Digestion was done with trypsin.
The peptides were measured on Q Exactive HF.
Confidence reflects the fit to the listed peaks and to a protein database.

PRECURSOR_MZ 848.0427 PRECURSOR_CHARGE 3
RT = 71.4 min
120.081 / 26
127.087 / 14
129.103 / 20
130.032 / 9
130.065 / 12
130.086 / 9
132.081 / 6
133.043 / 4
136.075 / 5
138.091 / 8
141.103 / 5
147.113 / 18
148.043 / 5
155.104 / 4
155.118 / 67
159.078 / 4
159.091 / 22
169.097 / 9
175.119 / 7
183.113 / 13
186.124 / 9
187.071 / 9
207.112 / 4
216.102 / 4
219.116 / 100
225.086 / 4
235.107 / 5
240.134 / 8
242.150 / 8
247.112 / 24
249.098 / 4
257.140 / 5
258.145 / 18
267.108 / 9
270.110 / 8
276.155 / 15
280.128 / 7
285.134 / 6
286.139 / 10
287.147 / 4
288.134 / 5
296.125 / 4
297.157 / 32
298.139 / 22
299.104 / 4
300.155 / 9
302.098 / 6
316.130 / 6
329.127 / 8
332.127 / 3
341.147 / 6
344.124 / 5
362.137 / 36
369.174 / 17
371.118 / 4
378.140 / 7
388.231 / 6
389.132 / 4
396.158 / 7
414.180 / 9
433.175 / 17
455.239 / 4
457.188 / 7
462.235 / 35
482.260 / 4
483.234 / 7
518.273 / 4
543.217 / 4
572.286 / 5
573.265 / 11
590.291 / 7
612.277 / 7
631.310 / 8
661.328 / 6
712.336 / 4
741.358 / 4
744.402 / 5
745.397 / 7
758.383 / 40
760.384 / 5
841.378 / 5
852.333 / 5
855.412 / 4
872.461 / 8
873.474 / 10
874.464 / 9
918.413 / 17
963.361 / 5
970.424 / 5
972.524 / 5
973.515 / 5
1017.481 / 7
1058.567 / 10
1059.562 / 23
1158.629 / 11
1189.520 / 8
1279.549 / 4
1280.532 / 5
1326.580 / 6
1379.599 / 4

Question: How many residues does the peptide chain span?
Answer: 21 amino acid residues.

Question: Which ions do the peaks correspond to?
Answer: {"a2": 219.116, "y6": 758.383, "b3": 362.137, "y3": 462.235, "int PAQ": 297.157, "imm F": 120.081, "b2": 247.112, "imm W": 159.091, "b3-CH4SO": 298.139, "y1-H2O": 129.103, "y1": 147.113, "y2-H2O": 258.145, "b4-CH4SO": 369.174, "y7": 918.413, "b4": 433.175, "y2": 276.155, "b2-CH4SO": 183.113, "y4-NH3": 573.265, "int VDA": 286.139, "y1-NH3": 130.086, "int DAL": 300.155, "int PA": 169.097, "int HE": 267.108, "int DA": 187.071, "int LQ": 242.150, "int C[Carbamidomethyl]PA": 329.127, "y10": 1189.520, "y4": 590.291, "int PAQW": 483.234, "int C[Carbamidomethyl]PAQ": 457.188, "y8": 1017.481, "int PAQWE": 612.277, "int FH": 285.134, "y5": 661.328, "int WE": 316.130, "y11": 1326.580, "b3-H2O": 344.124, "int WE-CO": 288.134, "y4-H2O": 572.286, "int FH-CO": 257.140, "int PA-CO": 141.103, "imm C(cam)": 133.043, "int HE-H2O": 249.098, "int FHEE": 543.217, "y6-NH3": 741.358, "int DA-CO": 159.078, "b5-CH4SO": 482.260}

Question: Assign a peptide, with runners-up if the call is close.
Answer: M[Oxidation]VDALQFHEEHGDVC[Carbamidomethyl]PAQWEK [0.99]

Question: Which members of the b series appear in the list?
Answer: b2, b3 and b4.

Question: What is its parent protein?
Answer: Thioredoxin peroxidase (ahpC, B4EU10, Proteus mirabilis), residues 157 to 177.